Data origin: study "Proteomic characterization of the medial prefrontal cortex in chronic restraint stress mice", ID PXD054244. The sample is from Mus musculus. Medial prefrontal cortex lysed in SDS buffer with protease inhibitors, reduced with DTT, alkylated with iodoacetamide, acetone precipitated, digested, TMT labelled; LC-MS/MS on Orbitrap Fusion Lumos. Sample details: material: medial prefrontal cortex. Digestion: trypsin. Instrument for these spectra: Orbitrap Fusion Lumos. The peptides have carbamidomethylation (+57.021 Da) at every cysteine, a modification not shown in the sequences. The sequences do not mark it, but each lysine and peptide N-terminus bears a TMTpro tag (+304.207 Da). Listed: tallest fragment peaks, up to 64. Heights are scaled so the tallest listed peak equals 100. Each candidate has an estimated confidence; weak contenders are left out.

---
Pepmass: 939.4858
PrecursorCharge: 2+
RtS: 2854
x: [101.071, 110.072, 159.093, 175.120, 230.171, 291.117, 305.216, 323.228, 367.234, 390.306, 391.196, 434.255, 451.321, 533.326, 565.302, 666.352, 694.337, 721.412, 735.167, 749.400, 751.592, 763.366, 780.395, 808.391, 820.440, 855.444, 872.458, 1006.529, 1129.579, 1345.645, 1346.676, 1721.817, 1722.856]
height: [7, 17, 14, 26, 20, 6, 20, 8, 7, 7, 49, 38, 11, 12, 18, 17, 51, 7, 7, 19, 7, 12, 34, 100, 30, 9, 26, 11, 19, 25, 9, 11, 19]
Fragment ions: 175.120 is y1, 391.196 is y3, 872.458 is y8, 1129.579 is y10, 1345.645 is y12, 533.326 is b2, 749.400 is b4, 820.440 is b5, 1006.529 is b6, 390.306 is a1, 721.412 is a4, 367.234 is internal-PGVL, 159.093 is immonium W, 305.216 is whole tag
Best match: LDSEAWPGVLDSER (prob. 90%)
Modified residues: only the fixed ones
Formula: C76[13C]7H129N19[15N]2O28
Theoretical neutral mass: 1876.9491 Da
Mass error: +4.2 ppm
Intensity explained: 40%
Backbone bonds with an ion: 6 of 13
Organism: Mus musculus
Stretches of unproven order: L1-D2, S3-E4, P7-D11, S12-E13